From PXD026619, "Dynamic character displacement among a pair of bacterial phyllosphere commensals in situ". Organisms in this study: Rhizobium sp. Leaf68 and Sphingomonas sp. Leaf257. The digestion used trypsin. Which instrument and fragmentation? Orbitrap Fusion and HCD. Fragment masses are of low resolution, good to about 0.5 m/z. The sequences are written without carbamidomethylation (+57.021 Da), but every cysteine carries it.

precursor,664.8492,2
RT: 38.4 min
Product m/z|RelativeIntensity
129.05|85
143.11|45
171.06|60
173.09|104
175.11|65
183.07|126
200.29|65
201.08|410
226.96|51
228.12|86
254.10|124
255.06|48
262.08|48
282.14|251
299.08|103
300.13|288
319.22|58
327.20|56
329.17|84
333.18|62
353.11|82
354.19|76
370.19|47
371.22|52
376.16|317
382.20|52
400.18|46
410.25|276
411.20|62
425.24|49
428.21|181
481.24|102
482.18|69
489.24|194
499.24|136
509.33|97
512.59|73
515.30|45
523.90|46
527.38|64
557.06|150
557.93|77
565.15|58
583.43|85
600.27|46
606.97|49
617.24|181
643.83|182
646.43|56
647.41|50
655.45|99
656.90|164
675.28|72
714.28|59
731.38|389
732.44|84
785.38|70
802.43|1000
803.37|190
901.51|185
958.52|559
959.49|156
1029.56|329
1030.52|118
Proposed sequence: EAVAGVANQLGGSR
Certainty: high
Mods: none; Elemental formula: C54H93N19O20; Calculated mass: 1327.6844 Da; Precursor error: -0.4 ppm; Explained intensity: 71%; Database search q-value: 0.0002
Peaks accounted for:
mz,ion
173.09,a(2)
175.11,y(1)
183.07,b(2)-H2O
201.08,b(2)
262.08,y(2)
282.14,b(3)-H2O
300.13,b(3)
319.22,y(3)
353.11,b(4)-H2O
371.22,b(4)
376.16,y(4)
400.18,a(5)
410.25,b(5)-H2O
428.21,b(5)
489.24,y(5)
499.24,a(6)
509.33,b(6)-H2O
515.30,y(11)²⁺
527.38,b(6)
617.24,y(6)
714.28,y(7)-NH3
731.38,y(7)
732.44,y(7) iso1
785.38,y(8)-NH3
802.43,y(8)
803.37,y(8) iso1
901.51,y(9)
958.52,y(10)
959.49,y(10) iso1
1029.56,y(11)
1030.52,y(11) iso1